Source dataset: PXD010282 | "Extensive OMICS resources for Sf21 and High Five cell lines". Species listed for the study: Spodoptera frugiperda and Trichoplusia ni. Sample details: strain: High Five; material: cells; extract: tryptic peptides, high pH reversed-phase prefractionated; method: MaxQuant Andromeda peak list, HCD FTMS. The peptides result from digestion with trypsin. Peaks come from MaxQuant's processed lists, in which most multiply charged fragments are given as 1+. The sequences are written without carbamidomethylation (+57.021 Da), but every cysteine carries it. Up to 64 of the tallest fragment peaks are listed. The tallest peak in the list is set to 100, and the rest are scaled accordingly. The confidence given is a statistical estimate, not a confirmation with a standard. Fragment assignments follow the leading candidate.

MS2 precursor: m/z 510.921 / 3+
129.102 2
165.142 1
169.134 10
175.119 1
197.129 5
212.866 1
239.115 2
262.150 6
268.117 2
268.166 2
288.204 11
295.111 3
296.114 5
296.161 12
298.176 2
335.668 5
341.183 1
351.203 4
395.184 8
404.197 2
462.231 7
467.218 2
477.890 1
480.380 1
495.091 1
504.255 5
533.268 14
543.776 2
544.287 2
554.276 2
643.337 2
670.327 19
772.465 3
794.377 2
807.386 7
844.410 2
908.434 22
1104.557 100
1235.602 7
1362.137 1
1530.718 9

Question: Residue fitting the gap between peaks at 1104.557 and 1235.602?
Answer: A residue mass of 131.040, that of methionine (M), matches the observed gap of 131.045.

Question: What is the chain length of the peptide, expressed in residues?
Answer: It contains 14 residues.

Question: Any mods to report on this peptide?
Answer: Yes. Present: cyclisation to pyroglutamate on the N-terminus.

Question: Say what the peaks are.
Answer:
* 169.13 = int. PV-28
* 175.12 = y1
* 197.13 = int. PV
* 239.12 = int. TH
* 262.15 = y2
* 268.17 = a3
* 296.16 = b3
* 298.18 = int. PVT
* 335.67 = y6^2
* 404.20 = y7^2
* 462.23 = y4
* 504.26 = y9^2
* 533.27 = y5
* 543.78 = y10-18^2
* 670.33 = y6
* 807.39 = y7
* 844.41 = b8-17
* 908.43 = y8
* 1104.56 = y10
* 1235.60 = y11

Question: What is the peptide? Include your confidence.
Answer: {"[-17.0265]-QALMPVTHHAAESR": "99%"}

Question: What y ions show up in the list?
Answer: y1, y2, y4, y5, y6, y7, y8, y9, y10 and y11.

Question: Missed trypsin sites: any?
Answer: Missed sites: 0.